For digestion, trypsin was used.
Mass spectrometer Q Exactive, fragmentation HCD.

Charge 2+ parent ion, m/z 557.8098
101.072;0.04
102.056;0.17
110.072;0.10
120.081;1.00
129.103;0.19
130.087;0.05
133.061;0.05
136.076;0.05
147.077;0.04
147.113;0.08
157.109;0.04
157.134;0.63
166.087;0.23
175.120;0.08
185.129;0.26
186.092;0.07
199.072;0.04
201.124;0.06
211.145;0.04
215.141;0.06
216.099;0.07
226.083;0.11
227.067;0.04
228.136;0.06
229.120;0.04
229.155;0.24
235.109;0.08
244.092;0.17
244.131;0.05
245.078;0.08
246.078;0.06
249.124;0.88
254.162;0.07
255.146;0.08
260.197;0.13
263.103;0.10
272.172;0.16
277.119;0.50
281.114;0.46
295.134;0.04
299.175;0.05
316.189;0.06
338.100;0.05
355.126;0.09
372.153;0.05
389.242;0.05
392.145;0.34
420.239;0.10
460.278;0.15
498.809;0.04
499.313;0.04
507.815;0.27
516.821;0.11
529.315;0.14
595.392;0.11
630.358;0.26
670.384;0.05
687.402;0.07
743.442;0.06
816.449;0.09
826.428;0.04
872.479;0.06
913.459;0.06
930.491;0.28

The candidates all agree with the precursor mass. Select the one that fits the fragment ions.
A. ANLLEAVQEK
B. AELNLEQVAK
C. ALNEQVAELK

ALNEQVAELK, labeled C.

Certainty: 99%
Fragment annotation: 147.113 -> y1; 260.197 -> y2; 389.242 -> y3; 460.278 -> y4; 687.402 -> y6; 816.449 -> y7; 930.491 -> y8; 185.129 -> b2; 299.175 -> b3; 129.103 -> y1-H2O; 130.087 -> y1-NH3; 670.384 -> y6-NH3; 913.459 -> y8-NH3; 157.134 -> a2; 372.153 -> int NEQ; 101.072 -> immonium Q; 102.056 -> immonium E